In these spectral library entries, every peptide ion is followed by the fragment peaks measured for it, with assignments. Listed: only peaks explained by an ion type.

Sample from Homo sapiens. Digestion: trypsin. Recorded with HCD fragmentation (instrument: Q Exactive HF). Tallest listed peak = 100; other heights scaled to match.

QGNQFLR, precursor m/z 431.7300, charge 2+
Masse 422.724, Int. 100 (prec-18(2+)) / Masse 175.119, Int. 98 (y1) / Masse 288.203, Int. 76 (y2) / Masse 435.271, Int. 51 (y3) / Masse 283.103, Int. 30 (b3-17) / Masse 734.392, Int. 27 (y6) / Masse 677.372, Int. 26 (y5) / Masse 546.304, Int. 25 (y4-17) / Masse 168.077, Int. 23 (b2-18) / Masse 563.329, Int. 22 (y4) /
Masse 169.061, Int. 20 (b2-17) / Masse 158.092, Int. 19 (a2) / Masse 300.130, Int. 18 (b3) / Masse 411.161, Int. 12 (b4-17) / Masse 557.245, Int. 10 (b5-18) / Masse 120.081, Int. 8 (immonium F) / Masse 410.177, Int. 7 (b4-18) / Masse 282.119, Int. 6 (b3-18) / Masse 660.342, Int. 6 (y5-17) / Masse 271.176, Int. 6 (y2-17) /
Masse 186.087, Int. 6 (b2) / Masse 243.109, Int. 6 (int. NQ) / Masse 172.071, Int. 4 (int. GN) / Masse 670.332, Int. 4 (b6-18) / Masse 418.242, Int. 4 (y3-17)
Match confidence: 0.99

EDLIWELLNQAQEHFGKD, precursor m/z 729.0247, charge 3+
Masse 245.077, Int. 100 (b2) / Masse 316.129, Int. 62 (int. WE) / Masse 159.092, Int. 50 (immonium W) / Masse 120.081, Int. 42 (immonium F) / Masse 358.161, Int. 42 (b3) / Masse 227.066, Int. 35 (b2-18) / Masse 429.213, Int. 28 (int. IWE) / Masse 931.426, Int. 25 (y8) / Masse 1173.526, Int. 25 (y10) / Masse 466.230, Int. 19 (y4) /
Masse 319.162, Int. 19 (y3) / Masse 199.180, Int. 19 (int. LI-28) / Masse 603.291, Int. 18 (y5) / Masse 186.124, Int. 17 (int. GK) / Masse 215.139, Int. 17 (int. EL-28) / Masse 217.082, Int. 15 (a2) / Masse 340.151, Int. 15 (b3-18) / Masse 243.134, Int. 14 (int. EL) / Masse 288.134, Int. 14 (int. WE-28) / Masse 732.330, Int. 13 (y6) /
Masse 1287.612, Int. 13 (y11 M+1) / Masse 1399.684, Int. 13 (y12) / Masse 1042.461, Int. 12 (y9-17) / Masse 300.170, Int. 12 (int. IW) / Masse 1286.614, Int. 12 (y11) / Masse 639.311, Int. 11 (b5-18) / Masse 272.174, Int. 10 (int. IW-28) / Masse 229.118, Int. 9 (int. DL) / Masse 228.133, Int. 8 (int. LN) / Masse 201.123, Int. 8 (int. DL-28) /
Masse 227.175, Int. 8 (int. LI) / Masse 1059.491, Int. 8 (y9) / Masse 262.140, Int. 8 (y2) / Masse 243.110, Int. 8 (int. NQ) / Masse 843.370, Int. 8 (y7-17) / Masse 453.238, Int. 7 (b4-18) / Masse 860.385, Int. 7 (y7) / Masse 330.166, Int. 6 (a3) / Masse 225.102, Int. 6 (y4-17(2+))
Match confidence: 0.99

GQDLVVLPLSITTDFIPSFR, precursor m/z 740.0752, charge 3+
Masse 506.272, Int. 100 (y4) / Masse 766.425, Int. 48 (y6) / Masse 301.115, Int. 45 (b3) / Masse 1083.548, Int. 45 (y9) / Masse 982.498, Int. 37 (y8) / Masse 881.452, Int. 36 (y7) / Masse 280.166, Int. 30 (int. PLS-18) / Masse 183.150, Int. 29 (int. LP-28) / Masse 328.187, Int. 25 (int. DLV) / Masse 211.144, Int. 24 (int. LP) /
Masse 120.081, Int. 24 (immonium F) / Masse 186.087, Int. 24 (b2) / Masse 298.177, Int. 23 (int. PLS) / Masse 1283.664, Int. 22 (y11) / Masse 229.118, Int. 19 (int. DL) / Masse 619.357, Int. 19 (y5) / Masse 489.247, Int. 18 (y4-17) / Masse 175.120, Int. 16 (y1) / Masse 284.088, Int. 15 (b3-17) / Masse 201.124, Int. 15 (int. LS) /
Masse 414.199, Int. 13 (b4) / Masse 1196.632, Int. 12 (y10) / Masse 169.061, Int. 12 (b2-17) / Masse 386.204, Int. 12 (a4) / Masse 1493.805, Int. 11 (y13) / Masse 427.255, Int. 11 (int. DLVV) / Masse 213.160, Int. 10 (int. LV) / Masse 513.264, Int. 10 (b5) / Masse 485.270, Int. 8 (a5) / Masse 185.166, Int. 8 (int. LV-28) /
Masse 199.144, Int. 6 (int. VV) / Masse 173.129, Int. 5 (int. LS-28) / Masse 1396.744, Int. 5 (y12) / Masse 185.092, Int. 5 (int. PS) / Masse 725.419, Int. 5 (b7) / Masse 409.222, Int. 5 (y3) / Masse 312.228, Int. 5 (int. LVV) / Masse 305.161, Int. 5 (y2-17) / Masse 364.151, Int. 4 (int. TDF) / Masse 397.174, Int. 4 (b4-17) /
Masse 244.093, Int. 4 (int. QD) / Masse 465.199, Int. 4 (int. TTDF) / Masse 708.396, Int. 4 (b7-17) / Masse 171.149, Int. 4 (int. VV-28)
Match confidence: 0.99

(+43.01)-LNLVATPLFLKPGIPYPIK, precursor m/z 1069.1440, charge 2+
Masse 384.223, Int. 100 (b3) / Masse 271.139, Int. 81 (b2) / Masse 483.292, Int. 48 (b4) / Masse 1482.910, Int. 45 (y13) / Masse 884.522, Int. 44 (y8) / Masse 357.249, Int. 25 (y3) / Masse 356.229, Int. 25 (a3) / Masse 617.364, Int. 23 (y5) / Masse 1654.991, Int. 20 (y15) / Masse 554.329, Int. 17 (b5) /
Masse 228.134, Int. 17 (int. NL) / Masse 157.097, Int. 12 (b1) / Masse 129.102, Int. 12 (a1) / Masse 1583.955, Int. 11 (y14) / Masse 1012.618, Int. 10 (y9) / Masse 741.955, Int. 8 (y13(2+)) / Masse 211.144, Int. 7 (int. PL) / Masse 358.212, Int. 7 (int. PLF) / Masse 183.149, Int. 7 (int. PL-28) / Masse 147.113, Int. 6 (y1) /
Masse 1272.766, Int. 6 (y11) / Masse 599.391, Int. 5 (int. PLFLK) / Masse 655.376, Int. 5 (b6) / Masse 120.081, Int. 4 (immonium F) / Masse 792.483, Int. 3 (y14(2+)) / Masse 200.139, Int. 3 (int. NL-28) / Masse 327.202, Int. 3 (int. NLV) / Masse 466.265, Int. 3 (b4-17) / Masse 528.279, Int. 3 (int. PGIPY) / Masse 261.123, Int. 3 (int. PY) /
Masse 268.165, Int. 3 (int. PGI) / Masse 136.076, Int. 3 (immonium Y) / Masse 398.239, Int. 3 (int. NLVA) / Masse 365.219, Int. 3 (int. PGIP) / Masse 130.086, Int. 2 (y1-17) / Masse 396.261, Int. 2 (int. LKPG)
Match confidence: 0.90

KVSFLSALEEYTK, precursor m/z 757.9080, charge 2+
Masse 129.102, Int. 100 (y1-18) / Masse 1287.649, Int. 24 (y11) / Masse 940.464, Int. 21 (y8) / Masse 248.161, Int. 18 (y2) / Masse 136.076, Int. 17 (immonium Y) / Masse 540.265, Int. 14 (y4) / Masse 411.224, Int. 12 (y3) / Masse 147.113, Int. 12 (y1) / Masse 228.171, Int. 10 (b2) / Masse 1053.548, Int. 10 (y9) /
Masse 130.086, Int. 9 (y1-17) / Masse 669.308, Int. 9 (y5) / Masse 120.081, Int. 9 (immonium F) / Masse 853.430, Int. 9 (y7) / Masse 210.161, Int. 8 (b2-18) / Masse 207.113, Int. 7 (int. SF-28) / Masse 200.176, Int. 7 (a2) / Masse 235.109, Int. 7 (int. SF) / Masse 1386.721, Int. 7 (y12) / Masse 782.391, Int. 6 (y6) /
Masse 1200.614, Int. 6 (y10) / Masse 547.358, Int. 6 (a5) / Masse 1104.596, Int. 6 (b10) / Masse 230.150, Int. 6 (y2-18) / Masse 522.261, Int. 5 (y4-18) / Masse 211.144, Int. 4 (b2-17) / Masse 315.203, Int. 4 (b3) / Masse 348.193, Int. 4 (int. SFL) / Masse 259.093, Int. 4 (int. EE) / Masse 243.134, Int. 4 (int. LE) /
Masse 401.204, Int. 4 (int. SALE) / Masse 372.176, Int. 3 (int. LEE) / Masse 733.420, Int. 3 (b7) / Masse 975.554, Int. 3 (b9) / Masse 272.161, Int. 3 (int. LSA) / Masse 846.510, Int. 3 (b8) / Masse 422.157, Int. 3 (int. EEY) / Masse 265.119, Int. 3 (int. YT) / Masse 201.123, Int. 3 (int. LS) / Masse 185.129, Int. 3 (int. AL) /
Masse 1269.648, Int. 3 (y11-18) / Masse 575.357, Int. 3 (b5) / Masse 443.214, Int. 2 (int. ALEE)
Match confidence: 0.99